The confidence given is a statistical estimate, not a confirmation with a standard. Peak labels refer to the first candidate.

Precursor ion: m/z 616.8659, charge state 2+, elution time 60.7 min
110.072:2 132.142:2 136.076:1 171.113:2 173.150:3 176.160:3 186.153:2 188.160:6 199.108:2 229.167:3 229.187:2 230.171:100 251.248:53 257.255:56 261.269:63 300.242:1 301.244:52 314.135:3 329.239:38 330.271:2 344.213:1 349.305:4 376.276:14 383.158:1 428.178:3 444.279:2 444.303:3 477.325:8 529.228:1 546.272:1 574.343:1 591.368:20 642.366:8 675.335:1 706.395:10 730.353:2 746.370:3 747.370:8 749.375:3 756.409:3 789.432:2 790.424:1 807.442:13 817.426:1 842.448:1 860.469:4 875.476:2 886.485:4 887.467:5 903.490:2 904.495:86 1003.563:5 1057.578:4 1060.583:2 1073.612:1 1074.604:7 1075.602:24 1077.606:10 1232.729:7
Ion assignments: 376.28 = y1 | 477.33 = y2 | 591.37 = y3 | 706.40 = y4 | 807.44 = y5 | 904.50 = y6 | 329.24 = b1 | 642.37 = b4 | 756.41 = b5 | 574.34 = y3-17 | 789.43 = y5-18 | 886.49 = y6-18 | 887.47 = y6-17 | 301.24 = a1 | 1232.73 = p | 314.14 = PTD internal | 428.18 = PTDN internal | 529.23 = PTDNT internal | 230.17 = tag ion
Candidate sequences:
1. [TMT6plex]-VPTDNTK[TMT6plex], 99%
Mods: a TMT 6/10/11-plex tag on the N-terminus and a TMT 6/10/11-plex tag on K7
Formula: C48[13C]8H95N11[15N]2O17
Calculated mass: 1231.7178 Da
Precursor error: -0.4 ppm
Matched intensity: 56%
Bond coverage: 6 of 6
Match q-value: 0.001
Protein's organism: Mytilus galloprovincialis
Order taken from the database: none

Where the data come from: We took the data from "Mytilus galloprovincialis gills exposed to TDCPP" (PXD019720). organism=Mytilus galloprovincialis. The sample: run type: fraction series; material: gills; mixed conditions: control, solvent control (acetone) and TDCPP 10 µg/L at 7 and 28 days; extract: high pH reversed-phase peptide fraction; fraction: fraction 4. Protease: trypsin. Data were collected on LTQ Orbitrap Elite.